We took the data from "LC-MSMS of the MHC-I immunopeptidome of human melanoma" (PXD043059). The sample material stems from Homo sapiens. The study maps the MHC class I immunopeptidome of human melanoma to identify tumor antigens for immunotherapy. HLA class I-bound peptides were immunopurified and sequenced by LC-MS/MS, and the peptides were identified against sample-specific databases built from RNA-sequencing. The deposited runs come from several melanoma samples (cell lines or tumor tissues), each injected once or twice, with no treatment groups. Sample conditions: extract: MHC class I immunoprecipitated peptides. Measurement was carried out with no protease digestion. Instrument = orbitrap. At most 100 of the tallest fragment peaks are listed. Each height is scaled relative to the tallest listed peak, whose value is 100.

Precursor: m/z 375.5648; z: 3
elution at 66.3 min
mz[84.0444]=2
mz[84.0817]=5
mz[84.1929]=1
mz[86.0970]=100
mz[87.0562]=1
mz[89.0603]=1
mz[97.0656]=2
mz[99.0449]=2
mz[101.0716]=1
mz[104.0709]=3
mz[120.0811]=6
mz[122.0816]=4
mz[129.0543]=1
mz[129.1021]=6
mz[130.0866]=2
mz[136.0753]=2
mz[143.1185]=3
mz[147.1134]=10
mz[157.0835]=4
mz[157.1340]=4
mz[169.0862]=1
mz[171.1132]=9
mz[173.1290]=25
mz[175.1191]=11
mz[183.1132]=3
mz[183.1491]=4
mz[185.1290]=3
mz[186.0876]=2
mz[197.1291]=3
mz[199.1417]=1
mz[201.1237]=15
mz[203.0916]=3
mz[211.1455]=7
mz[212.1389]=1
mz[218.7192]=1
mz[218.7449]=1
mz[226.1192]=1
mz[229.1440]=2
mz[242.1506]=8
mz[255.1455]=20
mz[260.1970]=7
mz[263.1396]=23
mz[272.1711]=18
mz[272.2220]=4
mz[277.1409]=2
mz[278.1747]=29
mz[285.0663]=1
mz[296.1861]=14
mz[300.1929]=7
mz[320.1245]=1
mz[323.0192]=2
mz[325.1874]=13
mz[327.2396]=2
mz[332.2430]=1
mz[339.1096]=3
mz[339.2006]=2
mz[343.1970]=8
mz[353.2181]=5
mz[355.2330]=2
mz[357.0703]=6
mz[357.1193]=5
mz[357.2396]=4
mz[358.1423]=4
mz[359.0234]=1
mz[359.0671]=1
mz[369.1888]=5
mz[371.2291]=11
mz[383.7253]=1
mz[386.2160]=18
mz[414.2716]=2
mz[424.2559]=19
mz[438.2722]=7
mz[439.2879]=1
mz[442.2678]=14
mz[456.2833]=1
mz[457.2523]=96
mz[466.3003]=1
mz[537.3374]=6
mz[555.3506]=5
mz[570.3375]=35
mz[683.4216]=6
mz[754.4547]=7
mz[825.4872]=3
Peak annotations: [(175.1191, "y1 +R"), (272.1711, "y2 +P"), (386.2160, "y3 +N"), (457.2523, "y4 +A"), (570.3375, "y5 +I"), (683.4216, "y6 +L"), (754.4547, "y7 +A"), (825.4872, "y8 +A"), (201.1237, "b2 +TV"), (300.1929, "b3 +V"), (371.2291, "b4 +A"), (442.2678, "b5 +A"), (555.3506, "b6 +L"), (255.1455, "y2-17"), (369.1888, "y3-17"), (183.1132, "b2-18"), (353.2181, "b4-18"), (424.2559, "b5-18"), (537.3374, "b6-18"), (173.1290, "a2"), (414.2716, "a5"), (143.1185, "internal-VA-28"), (157.1340, "internal-AL-28"), (171.1132, "internal-VA"), (185.1290, "internal-AL"), (186.0876, "internal-AN"), (242.1506, "internal-VAA"), (355.2330, "internal-VAAL"), (86.0970, "imm. L/I"), (87.0562, "imm. N")]
Peptide matches:
- TVVAALIANPR - 0.99
Calculated monoisotopic mass: 1123.6713 Da
Precursor mass error: +1.1 ppm
Bonds covered: 9 of 10
Stretches of unproven order: T1-V2